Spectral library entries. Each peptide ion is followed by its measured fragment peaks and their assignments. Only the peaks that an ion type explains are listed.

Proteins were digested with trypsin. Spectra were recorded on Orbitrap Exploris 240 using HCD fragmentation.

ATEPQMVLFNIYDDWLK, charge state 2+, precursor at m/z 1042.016
101.071 16 Q immonium
102.055 33 E immonium
120.081 46 F immonium
129.102 30 y1-H2O
136.076 28 Y immonium
147.113 28 y1
155.082 23 b2-H2O
159.092 28 W immonium
284.125 24 b3-H2O
357.160 54 internal PQM
446.276 19 y3
456.228 41 internal PQMV
488.286 12 internal LFNI
561.305 22 y4
569.312 14 internal PQMVL
676.331 16 y5
839.394 44 y6
891.450 27 y14^2
952.481 21 y7
1066.523 55 y8
1213.591 67 y9
1326.675 100 y10
1425.743 52 y11
1556.791 33 y12
Chance of being right: 99%